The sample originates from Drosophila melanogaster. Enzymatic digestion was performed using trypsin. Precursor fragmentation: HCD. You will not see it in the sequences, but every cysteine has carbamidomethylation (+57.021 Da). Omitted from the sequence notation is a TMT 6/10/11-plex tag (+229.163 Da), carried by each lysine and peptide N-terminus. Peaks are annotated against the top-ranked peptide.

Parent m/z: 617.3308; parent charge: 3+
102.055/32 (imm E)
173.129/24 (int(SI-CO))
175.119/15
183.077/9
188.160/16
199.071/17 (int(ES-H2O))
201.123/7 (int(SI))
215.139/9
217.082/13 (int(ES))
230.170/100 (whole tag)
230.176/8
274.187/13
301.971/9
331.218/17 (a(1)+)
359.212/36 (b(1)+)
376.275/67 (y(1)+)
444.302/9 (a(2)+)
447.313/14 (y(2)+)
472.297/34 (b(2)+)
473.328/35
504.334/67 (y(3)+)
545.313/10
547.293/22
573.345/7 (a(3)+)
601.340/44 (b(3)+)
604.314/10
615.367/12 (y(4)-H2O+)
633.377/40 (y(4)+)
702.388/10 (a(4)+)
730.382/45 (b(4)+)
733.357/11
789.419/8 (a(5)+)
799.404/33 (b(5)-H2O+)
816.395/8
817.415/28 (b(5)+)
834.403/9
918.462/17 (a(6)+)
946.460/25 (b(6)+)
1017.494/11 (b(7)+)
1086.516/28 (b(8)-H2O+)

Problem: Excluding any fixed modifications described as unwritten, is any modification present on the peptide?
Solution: No.

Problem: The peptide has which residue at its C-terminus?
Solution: Lysine, symbol K.

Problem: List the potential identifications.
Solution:
#1 EIEESEASIEGAK: near certain

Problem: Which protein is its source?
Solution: Structural maintenance of chromosomes protein (glu, Q9V3A7), residues 989 to 1001.